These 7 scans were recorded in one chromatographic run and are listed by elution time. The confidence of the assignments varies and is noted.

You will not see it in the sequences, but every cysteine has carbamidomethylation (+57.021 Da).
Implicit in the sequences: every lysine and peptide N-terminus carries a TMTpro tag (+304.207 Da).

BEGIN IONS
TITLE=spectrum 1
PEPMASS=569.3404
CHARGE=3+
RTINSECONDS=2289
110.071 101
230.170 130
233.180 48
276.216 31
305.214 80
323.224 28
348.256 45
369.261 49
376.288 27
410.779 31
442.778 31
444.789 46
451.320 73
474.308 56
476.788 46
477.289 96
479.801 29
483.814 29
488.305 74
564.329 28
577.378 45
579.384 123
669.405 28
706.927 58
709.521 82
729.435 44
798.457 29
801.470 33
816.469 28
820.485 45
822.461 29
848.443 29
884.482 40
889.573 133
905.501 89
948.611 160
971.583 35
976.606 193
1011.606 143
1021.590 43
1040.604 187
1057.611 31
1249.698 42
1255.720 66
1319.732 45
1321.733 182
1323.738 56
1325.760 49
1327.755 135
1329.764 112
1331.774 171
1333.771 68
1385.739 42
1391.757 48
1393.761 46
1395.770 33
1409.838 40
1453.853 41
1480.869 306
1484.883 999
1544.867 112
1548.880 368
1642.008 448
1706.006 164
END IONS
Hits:
- KM(ox)S(-h2o)SSGAK	0.20
- KM(ox)SS(-h2o)SGAK	0.10
- KM(ox)SSS(-h2o)GAK	0.10
- other	0.60
Ions assigned (best match): 451.320 is y1 +K, 579.384 is y3 +GA, 822.461 is y6 +S(-h2o)SS, 369.261 is b1 2+ +K, 442.778 is b2 2+ +M(ox), 477.289 is b3 2+ +S(-h2o), 1040.604 is b4 +S, 564.329 is b5 2+ +S, 905.501 is y7-CH4SO, 889.573 is b3-CH4SO, 976.606 is b4-CH4SO, 709.521 is a1, 1706.006 is precursor, 305.214 is intact tag

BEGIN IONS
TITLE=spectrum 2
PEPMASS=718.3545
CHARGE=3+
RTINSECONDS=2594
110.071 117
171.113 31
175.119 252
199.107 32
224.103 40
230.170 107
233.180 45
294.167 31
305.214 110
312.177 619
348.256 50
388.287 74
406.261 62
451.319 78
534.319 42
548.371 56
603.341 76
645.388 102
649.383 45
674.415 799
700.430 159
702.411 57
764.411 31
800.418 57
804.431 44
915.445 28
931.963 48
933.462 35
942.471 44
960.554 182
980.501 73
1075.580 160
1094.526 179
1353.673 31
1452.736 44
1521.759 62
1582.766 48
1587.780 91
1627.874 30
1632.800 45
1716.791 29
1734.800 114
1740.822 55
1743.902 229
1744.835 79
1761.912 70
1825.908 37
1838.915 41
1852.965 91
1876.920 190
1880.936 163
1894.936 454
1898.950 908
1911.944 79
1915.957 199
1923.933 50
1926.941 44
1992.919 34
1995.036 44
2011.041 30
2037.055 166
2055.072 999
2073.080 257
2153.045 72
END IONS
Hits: not identified

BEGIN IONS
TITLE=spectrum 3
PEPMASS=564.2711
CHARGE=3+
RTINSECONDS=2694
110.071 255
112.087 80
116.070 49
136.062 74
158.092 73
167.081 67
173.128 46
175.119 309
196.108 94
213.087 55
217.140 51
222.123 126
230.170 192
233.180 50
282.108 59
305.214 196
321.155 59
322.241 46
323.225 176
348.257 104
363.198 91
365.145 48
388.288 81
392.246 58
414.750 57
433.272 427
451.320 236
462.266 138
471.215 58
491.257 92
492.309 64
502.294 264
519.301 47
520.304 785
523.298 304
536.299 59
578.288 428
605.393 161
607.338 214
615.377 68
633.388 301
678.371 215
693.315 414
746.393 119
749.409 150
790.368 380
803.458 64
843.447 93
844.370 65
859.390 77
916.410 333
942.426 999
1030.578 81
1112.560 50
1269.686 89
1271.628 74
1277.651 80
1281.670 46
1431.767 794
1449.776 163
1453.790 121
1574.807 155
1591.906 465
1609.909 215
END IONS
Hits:
- QSLTS(ph)PDSQSTR	0.80
- QSLT(ph)SPDSQSTR	0.15
Species: Rattus norvegicus
Ions assigned (best match): 175.119 is y1 +R, 363.198 is y3 +ST, 491.257 is y4 +Q, 578.288 is y5 +S, 693.315 is y6 +D, 790.368 is y7 +P, 433.272 is b1 +Q, 520.304 is b2 +S, 633.388 is b3 +L, 158.092 is y1-NH3, 859.390 is y8-H3PO4, 502.294 is b2-H2O, 615.377 is b3-H2O, 803.458 is b5-H3PO4, 492.309 is a2, 605.393 is a3, 112.087 is imm. R-NH3, 305.214 is intact tag

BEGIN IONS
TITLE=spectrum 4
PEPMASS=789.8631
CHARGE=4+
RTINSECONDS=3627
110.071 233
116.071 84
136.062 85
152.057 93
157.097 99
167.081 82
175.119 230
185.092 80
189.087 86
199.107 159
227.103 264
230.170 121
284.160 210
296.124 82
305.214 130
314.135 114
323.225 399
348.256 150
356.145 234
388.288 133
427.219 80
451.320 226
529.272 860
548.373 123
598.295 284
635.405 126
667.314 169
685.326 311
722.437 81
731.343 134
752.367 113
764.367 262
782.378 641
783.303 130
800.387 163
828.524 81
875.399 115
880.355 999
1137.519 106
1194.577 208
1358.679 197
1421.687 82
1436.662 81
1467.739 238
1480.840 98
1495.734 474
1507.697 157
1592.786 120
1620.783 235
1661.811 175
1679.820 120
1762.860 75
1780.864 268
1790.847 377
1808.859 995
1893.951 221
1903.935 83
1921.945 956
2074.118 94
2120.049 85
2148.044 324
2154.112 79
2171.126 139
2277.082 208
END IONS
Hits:
- STLAQSYTSDHPSELPEEPSS(ph)PQER	0.98
Modifications: phosphorylation on S21
Species: Rattus norvegicus
Specificity: one end was not made by the enzyme
Residues whose order the peaks leave open: S1-D10, P16-E17, S20-S21, P22-E24
Ions assigned: 175.119 is y1 +R, 529.272 is y4 +PQE, 783.303 is y6 +SS(ph), 880.355 is y7 +P, 1358.679 is b10, 1495.734 is b11 +H, 1592.786 is b12 +P, 1679.820 is b13 +S, 1808.859 is b14 +E, 1921.945 is b15 +L, 2148.044 is b17 +PE, 2277.082 is b18 +E, 598.295 is y5-H3PO4, 685.326 is y6-H3PO4, 782.378 is y7-H3PO4, 1137.519 is y10-H3PO4, 1661.811 is b13-H2O, 1790.847 is b14-H2O, 1903.935 is b15-H2O, 1467.739 is a11, 1780.864 is a14, 1893.951 is a15, 2120.049 is a17, 157.097 is int. PS-CO, 167.081 is int. PS-H2O, 185.092 is int. PS, 189.087 is int. TS, 199.107 is int. PE-CO, 227.103 is int. PE, 296.124 is int. PSE-H2O, 314.135 is int. PSE, 356.145 is int. PEE, 427.219 is int. PSEL, 110.071 is imm. H, 305.214 is intact tag

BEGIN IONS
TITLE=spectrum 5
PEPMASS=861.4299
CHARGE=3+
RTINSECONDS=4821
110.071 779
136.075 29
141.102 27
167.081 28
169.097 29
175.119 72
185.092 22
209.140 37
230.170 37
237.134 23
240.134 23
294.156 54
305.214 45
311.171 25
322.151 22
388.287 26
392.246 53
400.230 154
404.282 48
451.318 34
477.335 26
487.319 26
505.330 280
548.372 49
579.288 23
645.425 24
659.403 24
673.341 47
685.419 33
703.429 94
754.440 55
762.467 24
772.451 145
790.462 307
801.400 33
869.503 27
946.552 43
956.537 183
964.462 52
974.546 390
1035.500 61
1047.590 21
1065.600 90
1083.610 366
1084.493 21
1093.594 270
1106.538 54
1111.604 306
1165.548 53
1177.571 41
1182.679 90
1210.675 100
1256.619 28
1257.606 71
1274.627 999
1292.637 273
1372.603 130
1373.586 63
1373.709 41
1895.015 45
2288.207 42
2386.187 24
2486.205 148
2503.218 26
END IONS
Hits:
- SIPTSPSHVPAAAYQGFS(ph)PQR	0.99
Modifications: phosphorylation on S18
Specificity: one end was not made by the enzyme
Residues whose order the peaks leave open: P3-T4, P6-S7, P10-S18, P19-Q20
Ions assigned: 175.119 is y1 +R, 400.230 is y3 +PQ, 1372.603 is y12, 392.246 is b1 +S, 505.330 is b2 +I, 703.429 is b4 +PT, 790.462 is b5 +S, 974.546 is b7 +PS, 1111.604 is b8 +H, 1210.675 is b9 +V, 673.341 is y6-H3PO4, 801.400 is y7-H3PO4, 964.462 is y8-H3PO4, 1035.500 is y9-H3PO4, 1106.538 is y10-H3PO4, 1177.571 is y11-H3PO4, 1274.627 is y12-H3PO4, 487.319 is b2-H2O, 685.419 is b4-H2O, 772.451 is b5-H2O, 869.503 is b6-H2O, 956.537 is b7-H2O, 1093.594 is b8-H2O, 477.335 is a2, 762.467 is a5, 946.552 is a7, 1083.610 is a8, 1182.679 is a9, 141.102 is int. PA-CO, 167.081 is int. SP-H2O, 169.097 is int. PA, 185.092 is int. SP, 209.140 is int. HV-CO, 237.134 is int. HV, 240.134 is int. PAA, 311.171 is int. PAAA, 322.151 is int. PSH, 110.071 is imm. H, 136.075 is imm. Y, 305.214 is intact tag

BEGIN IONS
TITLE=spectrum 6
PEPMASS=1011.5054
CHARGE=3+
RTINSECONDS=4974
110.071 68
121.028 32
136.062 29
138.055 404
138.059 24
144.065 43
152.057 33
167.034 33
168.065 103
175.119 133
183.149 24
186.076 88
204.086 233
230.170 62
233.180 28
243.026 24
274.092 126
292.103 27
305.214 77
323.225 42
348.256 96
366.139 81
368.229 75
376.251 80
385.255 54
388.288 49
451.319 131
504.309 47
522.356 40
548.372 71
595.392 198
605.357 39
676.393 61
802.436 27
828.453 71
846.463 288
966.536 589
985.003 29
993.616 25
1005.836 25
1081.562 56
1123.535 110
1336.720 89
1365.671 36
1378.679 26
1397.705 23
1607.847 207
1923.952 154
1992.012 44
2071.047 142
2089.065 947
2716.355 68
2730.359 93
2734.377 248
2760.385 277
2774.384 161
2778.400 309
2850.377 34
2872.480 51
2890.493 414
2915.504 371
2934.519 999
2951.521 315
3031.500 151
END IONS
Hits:
- AQTAT(ph)SPPTADRDAALN(deam)GQGEPIPLR	0.90
Modifications: phosphorylation on T5 and deamidation on N17
Species: Rattus norvegicus
Residues whose order the peaks leave open: T5-S6, P8-D11, R12-D13, A14-L16, G18-E21, P22-I23, P24-L25
Ions assigned: 175.119 is y1 +R, 385.255 is y3 +PL, 595.392 is y5 +PI, 966.536 is y9, 1081.562 is y10 +N(deam), 1336.720 is y13 +AAL, 1607.847 is y15 +RD, 1992.012 is y19, 2089.065 is y20 +P, 376.251 is b1 +A, 504.309 is b2 +Q, 605.357 is b3 +T, 676.393 is b4 +A, 368.229 is y3-NH3, 2071.047 is y20-H2O, 846.463 is b6-H3PO4, 985.003 is b17-H3PO4 2+, 348.256 is a1, 1005.836 is precursor-NH3 3+, 305.214 is intact tag

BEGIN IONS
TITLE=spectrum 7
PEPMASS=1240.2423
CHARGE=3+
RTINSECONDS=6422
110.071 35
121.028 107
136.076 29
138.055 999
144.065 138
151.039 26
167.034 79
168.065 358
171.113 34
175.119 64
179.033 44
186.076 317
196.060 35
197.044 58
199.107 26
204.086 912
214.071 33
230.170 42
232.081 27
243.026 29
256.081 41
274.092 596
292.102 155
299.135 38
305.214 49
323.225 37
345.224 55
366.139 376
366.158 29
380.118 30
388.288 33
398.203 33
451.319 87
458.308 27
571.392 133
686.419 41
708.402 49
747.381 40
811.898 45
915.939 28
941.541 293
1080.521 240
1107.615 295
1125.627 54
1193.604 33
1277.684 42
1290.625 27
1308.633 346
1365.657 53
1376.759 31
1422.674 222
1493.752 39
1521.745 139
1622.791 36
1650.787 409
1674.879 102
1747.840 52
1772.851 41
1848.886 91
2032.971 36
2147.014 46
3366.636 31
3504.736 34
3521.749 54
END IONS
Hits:
- RDTSSNDIN(deam)GGVEPT(ph)PS(ph)NVSTPSPSADLLGLR	0.90
Modifications: deamidation on N9, phosphorylation on T15 and phosphorylation on S17
Species: Rattus norvegicus
Residues whose order the peaks leave open: R1-D7, T15-T21, P22-S23, P24-A26, G30-L31
Ions assigned: 175.119 is y1 +R, 345.224 is y3 +GL, 458.308 is y4 +L, 571.392 is y5 +L, 686.419 is y6 +D, 941.541 is y9 +PSA, 1125.627 is y11 +PS, 1080.521 is b7, 1193.604 is b8 +I, 1308.633 is b9 +N(deam), 1365.657 is b10 +G, 1422.674 is b11 +G, 1521.745 is b12 +V, 1650.787 is b13 +E, 1747.840 is b14 +P, 1107.615 is y11-H2O, 1772.851 is y17-H2O, 1290.625 is b9-H2O, 915.939 is b15-H3PO4 2+, 1493.752 is a12, 1622.791 is a13, 305.214 is intact tag

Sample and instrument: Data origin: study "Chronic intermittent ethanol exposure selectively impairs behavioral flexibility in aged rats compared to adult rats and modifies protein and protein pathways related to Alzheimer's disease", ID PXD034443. The sample comes from Rattus norvegicus. The digesting enzyme was trypsin. The mass spectrometer was Q Exactive HF.